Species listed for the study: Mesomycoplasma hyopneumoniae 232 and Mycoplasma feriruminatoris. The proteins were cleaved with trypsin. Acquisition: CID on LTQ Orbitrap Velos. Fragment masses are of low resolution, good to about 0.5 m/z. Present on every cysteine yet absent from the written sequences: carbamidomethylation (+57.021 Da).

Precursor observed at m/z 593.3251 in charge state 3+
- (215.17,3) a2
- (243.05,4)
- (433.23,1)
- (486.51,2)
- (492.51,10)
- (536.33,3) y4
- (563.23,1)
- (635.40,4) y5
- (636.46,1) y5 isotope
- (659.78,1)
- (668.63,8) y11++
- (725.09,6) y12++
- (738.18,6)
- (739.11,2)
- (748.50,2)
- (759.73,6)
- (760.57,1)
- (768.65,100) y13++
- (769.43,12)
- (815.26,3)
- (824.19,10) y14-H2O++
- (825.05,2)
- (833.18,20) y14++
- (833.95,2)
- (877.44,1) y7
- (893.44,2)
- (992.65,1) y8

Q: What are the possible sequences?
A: IESINTKDELVEFLK 99%

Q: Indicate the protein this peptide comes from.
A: ABC transporter ATP binding protein (mhp611, Q5ZZU6, Mesomycoplasma hyopneumoniae), residues 88 to 102.

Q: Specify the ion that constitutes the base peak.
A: m/z 768.65 is assigned as y13++, that is, the last 13 residues (SINTKDELVEFLK), charge 2+.

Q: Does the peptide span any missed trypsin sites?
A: Total missed: 1 (after K7).